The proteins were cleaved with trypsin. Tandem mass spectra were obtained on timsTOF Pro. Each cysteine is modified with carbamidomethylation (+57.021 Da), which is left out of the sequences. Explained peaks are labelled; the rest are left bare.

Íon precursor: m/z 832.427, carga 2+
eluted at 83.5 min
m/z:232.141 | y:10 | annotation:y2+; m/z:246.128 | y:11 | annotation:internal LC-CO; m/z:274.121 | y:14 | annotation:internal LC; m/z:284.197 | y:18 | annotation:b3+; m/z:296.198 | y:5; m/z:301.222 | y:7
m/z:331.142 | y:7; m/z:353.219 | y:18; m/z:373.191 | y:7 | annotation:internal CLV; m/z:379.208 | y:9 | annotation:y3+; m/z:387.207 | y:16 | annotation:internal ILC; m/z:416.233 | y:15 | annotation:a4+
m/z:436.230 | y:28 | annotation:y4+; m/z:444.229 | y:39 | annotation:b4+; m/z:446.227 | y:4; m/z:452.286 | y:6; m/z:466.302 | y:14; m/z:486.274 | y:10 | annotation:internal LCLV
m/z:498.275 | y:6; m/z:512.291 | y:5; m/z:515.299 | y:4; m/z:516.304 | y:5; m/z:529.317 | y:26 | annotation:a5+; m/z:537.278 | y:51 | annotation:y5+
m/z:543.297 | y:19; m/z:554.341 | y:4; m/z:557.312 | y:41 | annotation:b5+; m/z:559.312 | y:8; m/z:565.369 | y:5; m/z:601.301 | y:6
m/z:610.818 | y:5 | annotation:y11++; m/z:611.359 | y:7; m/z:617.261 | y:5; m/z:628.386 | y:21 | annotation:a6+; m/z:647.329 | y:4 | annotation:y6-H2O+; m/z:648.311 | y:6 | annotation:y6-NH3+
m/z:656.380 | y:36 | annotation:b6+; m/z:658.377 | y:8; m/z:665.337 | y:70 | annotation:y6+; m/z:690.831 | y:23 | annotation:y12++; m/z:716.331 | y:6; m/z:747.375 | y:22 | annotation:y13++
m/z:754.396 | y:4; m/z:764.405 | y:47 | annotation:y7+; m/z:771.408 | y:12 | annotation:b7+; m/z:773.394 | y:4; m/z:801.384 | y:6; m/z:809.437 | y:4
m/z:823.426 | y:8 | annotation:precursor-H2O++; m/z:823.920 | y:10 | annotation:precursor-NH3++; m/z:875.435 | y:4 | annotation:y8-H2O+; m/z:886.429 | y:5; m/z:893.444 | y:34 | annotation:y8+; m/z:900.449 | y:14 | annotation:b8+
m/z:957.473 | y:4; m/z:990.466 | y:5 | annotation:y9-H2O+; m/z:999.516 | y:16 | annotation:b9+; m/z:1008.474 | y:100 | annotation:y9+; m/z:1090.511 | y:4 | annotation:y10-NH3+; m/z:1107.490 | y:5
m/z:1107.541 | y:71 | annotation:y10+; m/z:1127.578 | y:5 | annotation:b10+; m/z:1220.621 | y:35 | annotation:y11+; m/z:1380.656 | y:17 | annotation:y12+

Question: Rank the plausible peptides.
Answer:
1. GILCLVDEVQTGFGR (prob. 99%)

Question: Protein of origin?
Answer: Uncharacterized protein (EDS130_LOCUS8589, A0A813XRA5, Adineta ricciae), residues 1072 to 1086 (not unique: other genes encoding it, 4).

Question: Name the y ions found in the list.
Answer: y2, y3, y4, y5, y6, y7, y8, y9, y10, y11, y12 and y13.

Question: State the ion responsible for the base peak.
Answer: The ion y9+ gives the peak at m/z 1008.474; it corresponds to the last 9 residues (DEVQTGFGR), charge 1+.

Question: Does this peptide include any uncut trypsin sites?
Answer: Missed cleavages: none.